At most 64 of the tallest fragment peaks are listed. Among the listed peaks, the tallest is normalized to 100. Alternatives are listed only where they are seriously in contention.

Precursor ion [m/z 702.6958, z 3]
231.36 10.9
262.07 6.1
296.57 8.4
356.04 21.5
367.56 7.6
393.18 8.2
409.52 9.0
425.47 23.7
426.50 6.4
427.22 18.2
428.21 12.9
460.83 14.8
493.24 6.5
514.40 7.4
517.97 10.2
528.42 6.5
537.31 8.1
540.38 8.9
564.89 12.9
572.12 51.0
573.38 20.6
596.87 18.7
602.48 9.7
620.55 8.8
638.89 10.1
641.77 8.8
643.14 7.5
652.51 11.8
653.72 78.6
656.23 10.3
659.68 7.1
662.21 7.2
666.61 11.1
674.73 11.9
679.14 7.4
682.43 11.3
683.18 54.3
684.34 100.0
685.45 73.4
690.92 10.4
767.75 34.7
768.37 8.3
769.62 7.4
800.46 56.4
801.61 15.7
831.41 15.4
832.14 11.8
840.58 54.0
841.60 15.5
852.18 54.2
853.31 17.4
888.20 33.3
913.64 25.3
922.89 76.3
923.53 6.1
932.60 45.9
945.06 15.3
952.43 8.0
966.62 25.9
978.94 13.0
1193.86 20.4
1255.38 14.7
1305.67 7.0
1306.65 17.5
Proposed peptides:
  (+26.02)-SELAPEINEALIVEFYSR - fairly high
Monoisotopic mass: 2105.0681 Da; Mass error: -1.2 ppm; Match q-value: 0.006; Protein: Small ribosomal subunit protein uS4 (rpsD, P21466); Position in protein: 183-200; Precursor neutral mass: 2105.066 Da; Order not fixed by the main ion series: S1-E2, L3-A4, P5-L11, V13-E14
What each peak is:
m/z 262.07: y2
m/z 425.47: y3
m/z 572.12: y4
m/z 800.46: y6
m/z 913.64: y7
m/z 840.58: y14^2
m/z 932.60: y16^2
m/z 427.22: b4
m/z 1193.86: b11
m/z 1306.65: b12
m/z 653.72: b12^2
m/z 767.75: b14^2
m/z 922.89: b16^2
m/z 966.62: b17^2
m/z 684.34: y5-NH3
m/z 426.50: y3 isotope
m/z 801.61: y6 isotope

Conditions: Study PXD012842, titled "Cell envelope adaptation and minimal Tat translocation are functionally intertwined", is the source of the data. Species sampled: Bacillus subtilis subsp. subtilis. Affinity and gel-filtration purified TatAyCy complex separated by SDS-PAGE; excised band destained, in-gel trypsin digested, peptides eluted by sonication; GeLC-MS/MS on LTQ Orbitrap. Digestion of the proteins employed trypsin. Spectra from LTQ Orbitrap, fragmentation method CID. Fragment tolerance: 0.5 m/z.